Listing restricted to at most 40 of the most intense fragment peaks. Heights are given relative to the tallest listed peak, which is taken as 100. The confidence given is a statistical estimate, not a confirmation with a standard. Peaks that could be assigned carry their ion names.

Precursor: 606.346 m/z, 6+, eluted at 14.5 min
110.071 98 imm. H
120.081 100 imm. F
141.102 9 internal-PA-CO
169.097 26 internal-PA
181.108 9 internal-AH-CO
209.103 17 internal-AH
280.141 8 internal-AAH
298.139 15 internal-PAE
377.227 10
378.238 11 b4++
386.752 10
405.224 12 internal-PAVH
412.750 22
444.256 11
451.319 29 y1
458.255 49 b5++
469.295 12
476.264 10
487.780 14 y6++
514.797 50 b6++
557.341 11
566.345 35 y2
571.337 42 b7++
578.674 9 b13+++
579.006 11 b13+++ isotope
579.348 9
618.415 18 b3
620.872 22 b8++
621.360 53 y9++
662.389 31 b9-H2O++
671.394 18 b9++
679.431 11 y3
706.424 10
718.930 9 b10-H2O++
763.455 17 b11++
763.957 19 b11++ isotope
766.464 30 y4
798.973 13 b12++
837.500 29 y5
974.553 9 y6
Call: [TMTpro]-LLSHC[Carbamidomethyl]LLVTLAAHLPAEFTPAVHASLDK[TMTpro]
Confidence: high
Molecular formula: C154[13C]14H272N38[15N]4O44S
Theoretical neutral mass: 3632.0409 Da
Matched intensity: 89%
Protein match: Hemoglobin subunit alpha (HBA1, P69905)
Neutral mass: 3632.032 Da

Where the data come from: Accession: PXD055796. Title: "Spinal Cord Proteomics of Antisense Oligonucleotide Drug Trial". Sample species: Homo sapiens. Conditions of this sample: run type: fraction series; material: spinal cord tissue; extract: high-pH reversed-phase peptide fraction; fraction: 54. Digested with trypsin. Run on Orbitrap Astral, fragmented with HCD.